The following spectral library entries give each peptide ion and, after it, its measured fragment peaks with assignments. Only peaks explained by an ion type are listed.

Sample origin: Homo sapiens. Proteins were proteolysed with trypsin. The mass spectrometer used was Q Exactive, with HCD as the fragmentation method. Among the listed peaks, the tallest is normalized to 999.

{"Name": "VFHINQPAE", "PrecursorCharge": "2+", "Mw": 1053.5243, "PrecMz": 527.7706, "MZ": [84.045,86.097,101.071,102.055,110.072,120.081,148.060,219.097,316.149,384.201,497.290,611.333,739.392], "rel_int": [832,999,271,191,577,101,250,113,139,310,99,101,266], "label": ["imm. E-H2O","imm. L/I","imm. Q","imm. E","imm. H","imm. F","y1","y2","y3","b3","b4","b5","b6"]}
Probability correct: 0.99

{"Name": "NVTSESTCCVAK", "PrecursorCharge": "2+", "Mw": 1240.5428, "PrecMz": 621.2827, "MZ": [129.102,130.086,147.113,161.092,171.076,186.123,189.086,214.118,218.151,315.165,317.218,420.228,624.288,711.317,840.358,927.393,1028.439], "rel_int": [170,45,105,73,58,999,77,218,94,53,58,50,43,81,48,64,118], "label": ["y1-H2O","y1-NH3","y1","internal TS-CO","internal TS-H2O","a2","internal TS","b2","y2","b3","y3","y4","y6","y7","y8","y9","y10"]}
Probability correct: 0.99